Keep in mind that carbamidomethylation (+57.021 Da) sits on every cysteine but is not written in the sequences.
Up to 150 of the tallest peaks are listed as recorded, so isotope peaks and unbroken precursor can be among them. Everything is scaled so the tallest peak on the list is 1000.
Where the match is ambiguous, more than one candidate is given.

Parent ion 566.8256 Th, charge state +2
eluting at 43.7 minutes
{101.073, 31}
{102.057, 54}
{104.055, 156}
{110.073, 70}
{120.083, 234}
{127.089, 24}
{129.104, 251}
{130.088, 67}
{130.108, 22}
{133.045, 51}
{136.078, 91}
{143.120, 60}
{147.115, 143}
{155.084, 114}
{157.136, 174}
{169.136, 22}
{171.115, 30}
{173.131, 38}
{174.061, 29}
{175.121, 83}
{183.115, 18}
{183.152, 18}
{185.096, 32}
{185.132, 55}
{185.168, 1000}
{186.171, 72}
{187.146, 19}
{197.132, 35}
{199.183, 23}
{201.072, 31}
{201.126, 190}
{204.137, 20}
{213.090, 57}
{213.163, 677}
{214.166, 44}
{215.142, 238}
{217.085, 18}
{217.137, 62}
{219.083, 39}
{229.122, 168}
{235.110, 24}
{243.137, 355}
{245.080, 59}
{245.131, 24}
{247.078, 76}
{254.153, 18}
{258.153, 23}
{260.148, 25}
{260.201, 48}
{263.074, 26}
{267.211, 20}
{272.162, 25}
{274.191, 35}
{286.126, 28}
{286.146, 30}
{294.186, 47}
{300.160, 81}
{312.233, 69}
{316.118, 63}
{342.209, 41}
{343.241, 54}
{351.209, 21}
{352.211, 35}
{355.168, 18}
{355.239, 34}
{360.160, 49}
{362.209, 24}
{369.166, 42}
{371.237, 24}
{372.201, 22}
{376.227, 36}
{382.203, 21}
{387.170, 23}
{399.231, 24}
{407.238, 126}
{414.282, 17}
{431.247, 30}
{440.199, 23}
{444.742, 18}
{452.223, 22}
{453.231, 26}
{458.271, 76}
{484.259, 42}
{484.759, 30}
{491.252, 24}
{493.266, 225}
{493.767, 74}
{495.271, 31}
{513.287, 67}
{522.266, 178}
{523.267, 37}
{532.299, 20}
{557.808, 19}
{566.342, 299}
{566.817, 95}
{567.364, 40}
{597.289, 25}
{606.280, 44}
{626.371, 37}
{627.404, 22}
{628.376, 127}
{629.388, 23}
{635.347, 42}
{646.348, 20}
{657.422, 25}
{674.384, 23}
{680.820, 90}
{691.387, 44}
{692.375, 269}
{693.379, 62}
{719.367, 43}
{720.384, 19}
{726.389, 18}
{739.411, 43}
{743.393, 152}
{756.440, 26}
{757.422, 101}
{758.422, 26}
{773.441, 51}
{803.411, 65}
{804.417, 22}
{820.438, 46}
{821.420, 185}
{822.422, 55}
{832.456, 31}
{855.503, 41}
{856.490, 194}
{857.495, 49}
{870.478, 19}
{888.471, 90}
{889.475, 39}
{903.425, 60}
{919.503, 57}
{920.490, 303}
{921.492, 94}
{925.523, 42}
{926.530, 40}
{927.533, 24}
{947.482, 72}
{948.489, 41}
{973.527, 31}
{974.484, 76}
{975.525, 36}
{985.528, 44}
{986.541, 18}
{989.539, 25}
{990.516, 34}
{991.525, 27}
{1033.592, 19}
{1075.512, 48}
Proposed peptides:
- VIVEGIN[Deamidated]M[Oxidation]IK | almost certain, 99%
Modified residues: deamidation on N7 and oxidation on M8; Chemical formula: C50H89N11O16S; Share of listed intensity explained: 45%; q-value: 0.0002; Protein match: Large ribosomal subunit protein uL24 (rplX, A0A1D2JVC5); Protein's organism: Brochothrix thermosphacta
Labelled peaks:
E immonium: 102.057
M immonium: 104.055
y1-H2O: 129.104
y1-NH3: 130.088
y1-H2O isotope: 130.108
y1: 147.115
a2: 185.168
a2 isotope: 186.171
b2: 213.163
b2 isotope: 214.166
y2: 260.201
internal VEG: 286.146
internal EGI: 300.160
b3: 312.233
internal IVE: 342.209
y3-CH4SO: 343.241
internal IVEG: 399.231
y3: 407.238
y4-CH4SO: 458.271
y4: 522.266
y4 isotope: 523.267
y6-CH4SO: 628.376
y5: 635.347
y6: 692.375
y6 isotope: 693.379
y7-CH4SO: 757.422
y7-CH4SO isotope: 758.422
y7-H2O: 803.411
y7-H2O isotope: 804.417
y7: 821.420
y7 isotope: 822.422
y8-CH4SO: 856.490
y8-CH4SO isotope: 857.495
y8: 920.490
y8 isotope: 921.492

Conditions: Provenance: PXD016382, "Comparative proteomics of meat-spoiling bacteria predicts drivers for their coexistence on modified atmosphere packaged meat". Conditions of this sample: material: bacterial cells; medium: meat simulation medium; time: exponential growth phase. Proteins were digested with trypsin. Fragmentation by HCD; spectra measured on Q Exactive HF-X.